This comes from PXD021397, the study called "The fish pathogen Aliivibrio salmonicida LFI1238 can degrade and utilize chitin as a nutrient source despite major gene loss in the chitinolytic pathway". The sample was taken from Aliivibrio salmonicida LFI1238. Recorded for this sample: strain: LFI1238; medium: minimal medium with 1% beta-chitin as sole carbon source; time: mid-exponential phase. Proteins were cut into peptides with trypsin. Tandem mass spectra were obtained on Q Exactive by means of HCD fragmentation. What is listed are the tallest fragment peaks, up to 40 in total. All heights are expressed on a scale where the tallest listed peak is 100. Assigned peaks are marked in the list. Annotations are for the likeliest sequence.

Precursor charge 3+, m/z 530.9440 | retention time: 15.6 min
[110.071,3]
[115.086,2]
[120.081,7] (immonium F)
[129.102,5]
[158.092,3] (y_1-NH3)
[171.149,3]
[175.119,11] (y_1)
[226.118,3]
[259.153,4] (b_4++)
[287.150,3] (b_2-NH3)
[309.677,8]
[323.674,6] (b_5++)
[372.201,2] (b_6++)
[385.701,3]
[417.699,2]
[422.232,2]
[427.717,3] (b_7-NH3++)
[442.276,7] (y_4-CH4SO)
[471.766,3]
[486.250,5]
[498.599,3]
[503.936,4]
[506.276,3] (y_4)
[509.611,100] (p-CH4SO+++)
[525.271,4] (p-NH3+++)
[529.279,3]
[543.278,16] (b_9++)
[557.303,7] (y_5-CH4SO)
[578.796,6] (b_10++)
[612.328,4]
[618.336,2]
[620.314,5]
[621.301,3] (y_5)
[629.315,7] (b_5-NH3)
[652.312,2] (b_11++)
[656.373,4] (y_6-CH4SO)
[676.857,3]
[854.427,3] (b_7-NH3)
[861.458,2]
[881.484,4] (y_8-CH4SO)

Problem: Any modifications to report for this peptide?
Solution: Yes, oxidation on M11.

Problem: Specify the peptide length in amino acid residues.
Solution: Length: 13 residues.

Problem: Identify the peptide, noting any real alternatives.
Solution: FRGREPQVDAM[+15.9949]LR - 99%

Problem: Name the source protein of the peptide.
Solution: oligopeptidase A (prlC, B6EP81), residues 662 to 674.